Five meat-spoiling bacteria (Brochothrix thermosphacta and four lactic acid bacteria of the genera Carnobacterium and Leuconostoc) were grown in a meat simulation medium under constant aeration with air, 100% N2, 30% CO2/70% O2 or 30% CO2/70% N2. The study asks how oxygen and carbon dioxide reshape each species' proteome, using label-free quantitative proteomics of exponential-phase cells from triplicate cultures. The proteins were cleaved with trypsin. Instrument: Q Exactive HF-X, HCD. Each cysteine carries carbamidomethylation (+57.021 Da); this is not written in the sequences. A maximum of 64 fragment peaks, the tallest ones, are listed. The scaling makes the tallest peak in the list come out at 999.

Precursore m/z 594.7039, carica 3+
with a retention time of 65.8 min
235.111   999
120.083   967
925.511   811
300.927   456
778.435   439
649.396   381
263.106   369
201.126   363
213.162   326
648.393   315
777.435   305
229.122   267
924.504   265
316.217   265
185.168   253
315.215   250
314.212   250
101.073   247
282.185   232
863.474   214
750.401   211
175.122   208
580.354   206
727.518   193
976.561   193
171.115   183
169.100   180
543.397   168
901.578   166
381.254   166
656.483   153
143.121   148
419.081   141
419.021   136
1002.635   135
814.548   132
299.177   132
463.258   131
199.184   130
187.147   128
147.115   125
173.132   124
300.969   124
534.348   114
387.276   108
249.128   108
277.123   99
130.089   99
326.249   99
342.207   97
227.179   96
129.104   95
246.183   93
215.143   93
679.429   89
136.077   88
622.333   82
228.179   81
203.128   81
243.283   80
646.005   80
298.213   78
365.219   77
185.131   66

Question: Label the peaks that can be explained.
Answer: 147.115: y1 +K; 246.183: y2 +V; 543.397: y5 +LAL; 656.483: y6 +L; 727.518: y7 +A; 814.548: y8 +S; 901.578: y9 +S; 1002.635: y10 +T; 171.115: b2 +VA; 299.177: b3 +Q; 580.354: b6 +PAL; 679.429: b7 +V; 129.104: y1-H2O; 130.089: y1-NH3; 143.121: a2; 101.073: imm(Q)

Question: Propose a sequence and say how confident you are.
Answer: VAQPALVTTSSALLALVK
Probability correct: 0.99
Could also be: -

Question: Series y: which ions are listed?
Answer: y1, y2, y5, y6, y7, y8, y9 and y10.

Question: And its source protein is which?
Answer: Malonyl CoA-acyl carrier protein transacylase (fabD, A0A1D2KXC7, Brochothrix thermosphacta), residues 61 to 78.

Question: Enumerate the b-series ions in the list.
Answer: b2, b3, b6 and b7.

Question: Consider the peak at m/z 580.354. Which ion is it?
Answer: The ion b6 gives the peak at m/z 580.354; it corresponds to the first 6 residues (VAQPAL), charge 1+.